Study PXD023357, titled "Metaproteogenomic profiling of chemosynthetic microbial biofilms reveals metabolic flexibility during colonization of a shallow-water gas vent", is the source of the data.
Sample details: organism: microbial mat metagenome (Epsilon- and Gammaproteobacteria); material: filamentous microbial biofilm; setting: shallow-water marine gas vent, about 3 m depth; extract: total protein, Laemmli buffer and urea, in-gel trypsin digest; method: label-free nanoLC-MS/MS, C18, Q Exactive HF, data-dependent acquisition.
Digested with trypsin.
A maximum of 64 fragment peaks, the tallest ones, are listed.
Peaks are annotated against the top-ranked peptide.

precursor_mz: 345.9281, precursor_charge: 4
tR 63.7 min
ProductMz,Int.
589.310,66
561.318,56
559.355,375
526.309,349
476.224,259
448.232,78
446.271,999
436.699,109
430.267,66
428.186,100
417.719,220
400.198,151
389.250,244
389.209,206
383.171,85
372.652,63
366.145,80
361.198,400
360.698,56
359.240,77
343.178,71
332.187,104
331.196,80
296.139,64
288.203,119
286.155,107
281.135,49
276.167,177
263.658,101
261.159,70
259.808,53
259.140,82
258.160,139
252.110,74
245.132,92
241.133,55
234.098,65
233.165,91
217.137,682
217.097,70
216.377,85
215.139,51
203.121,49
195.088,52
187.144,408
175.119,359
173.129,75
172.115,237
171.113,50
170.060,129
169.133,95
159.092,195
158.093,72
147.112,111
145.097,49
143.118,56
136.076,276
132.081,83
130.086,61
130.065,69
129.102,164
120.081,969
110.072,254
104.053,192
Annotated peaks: 175.119 y1 +R, 276.167 y2 +T, 389.250 y3 +I, 526.309 y4 +H, 263.658 y4(2+), 332.187 y5(2+) +H, 360.698 y6(2+) +G, 389.209 y7(2+) +G, 259.808 y7(3+), 417.719 y8(2+) +G, 286.155 b2 +WV, 400.198 b3 +N, 158.093 y1-17, 259.140 y2-17, 383.171 b3-17, 258.160 a2, 252.110 internal GGH, 110.072 Imm-H, 120.081 Imm-F, 159.092 Imm-W
First choice: WVNFGGGHHITR
Conf.: 99%
Molecular formula: C63H89N21O15; Theoretical neutral mass: 1379.6847 Da; Mass error: -1.0 ppm; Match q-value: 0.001; Precursor neutral mass: 1379.683 Da; Residues whose order the peaks leave open: W1-V2